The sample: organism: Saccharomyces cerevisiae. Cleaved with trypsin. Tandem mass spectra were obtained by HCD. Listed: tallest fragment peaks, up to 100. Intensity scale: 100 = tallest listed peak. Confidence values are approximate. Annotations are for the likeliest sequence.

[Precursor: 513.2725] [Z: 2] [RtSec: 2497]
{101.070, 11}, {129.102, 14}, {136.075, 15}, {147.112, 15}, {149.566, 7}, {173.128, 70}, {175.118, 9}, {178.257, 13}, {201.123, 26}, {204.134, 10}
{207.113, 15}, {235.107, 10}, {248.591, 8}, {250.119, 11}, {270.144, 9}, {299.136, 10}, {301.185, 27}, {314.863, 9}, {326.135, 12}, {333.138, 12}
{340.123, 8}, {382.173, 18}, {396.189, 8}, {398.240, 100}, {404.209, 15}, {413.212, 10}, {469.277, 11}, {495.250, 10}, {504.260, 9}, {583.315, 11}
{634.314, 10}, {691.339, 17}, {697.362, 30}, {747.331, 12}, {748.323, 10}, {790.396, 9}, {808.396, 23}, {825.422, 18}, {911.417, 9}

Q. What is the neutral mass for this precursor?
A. 1024.530 Da. Working: subtract the proton mass 1.00728 from the m/z, then multiply by 2.

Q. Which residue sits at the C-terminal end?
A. K, that is, lysine.

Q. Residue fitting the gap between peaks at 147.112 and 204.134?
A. The spacing comes out at 57.022. That corresponds to glycine (G), residue mass 57.021.

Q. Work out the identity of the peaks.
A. 147.112 [y1+ +K] | 204.134 [y2+ +G] | 301.185 [y3+ +P] | 398.240 [y4+ +P] | 469.277 [y5+ +A] | 583.315 [y6+ +N] | 697.362 [y7+ +N] | 825.422 [y8+ +Q] | 413.212 [y8++] | 201.123 [b2+ +SL] | 129.102 [y1-H2O+] | 808.396 [y8-NH3+] | 173.128 [a2+] | 504.260 [parent-H2O++] | 101.070 [imm. Q]

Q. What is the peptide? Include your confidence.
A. SLQNNAPPGK, probability 99%

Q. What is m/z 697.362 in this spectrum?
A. m/z: 697.362 | Ion: y7+ | Description: the last 7 residues (NNAPPGK), charge 1+